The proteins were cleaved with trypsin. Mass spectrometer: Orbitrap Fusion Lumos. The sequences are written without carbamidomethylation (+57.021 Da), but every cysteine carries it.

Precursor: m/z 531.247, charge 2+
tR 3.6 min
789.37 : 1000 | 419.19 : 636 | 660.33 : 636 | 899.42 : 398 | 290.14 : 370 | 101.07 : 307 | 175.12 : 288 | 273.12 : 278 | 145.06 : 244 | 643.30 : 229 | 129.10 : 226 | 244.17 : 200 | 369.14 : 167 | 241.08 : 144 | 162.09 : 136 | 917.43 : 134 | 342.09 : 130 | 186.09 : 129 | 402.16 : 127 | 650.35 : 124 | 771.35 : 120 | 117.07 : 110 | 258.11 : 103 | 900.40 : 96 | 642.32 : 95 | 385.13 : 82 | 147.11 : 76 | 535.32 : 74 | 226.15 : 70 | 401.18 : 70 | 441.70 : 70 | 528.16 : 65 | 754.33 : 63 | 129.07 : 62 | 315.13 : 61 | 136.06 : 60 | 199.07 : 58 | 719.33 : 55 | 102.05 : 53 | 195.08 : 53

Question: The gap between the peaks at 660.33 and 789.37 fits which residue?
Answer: The distance between the peaks is 129.04, which fits the residue mass of glutamate (E), 129.04.

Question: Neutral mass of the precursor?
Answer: The neutral mass is 1060.479 Da, from (m/z − 1.00728) × 2.

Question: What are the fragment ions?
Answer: y1 +R (175.12) | y2 +D (290.14) | y3 +E (419.19) | y5 +QI (660.33) | y6 +E (789.37) | y7 +Q (917.43) | b2 +SG (145.06) | b3 +Q (273.12) | b4 +E (402.16) | b6 +QI (643.30) | y3-H2O (401.18) | y5-H2O (642.32) | y7-H2O (899.42) | y7-NH3 (900.40) | b4-NH3 (385.13) | b7-H2O (754.33) | a2 (117.07) | GQ internal (186.09) | QE internal (258.11) | GQE internal (315.13) | imm. Q (101.07) | imm. E (102.05)

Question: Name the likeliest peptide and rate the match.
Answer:
1) SGQEQIEDR, probability 99%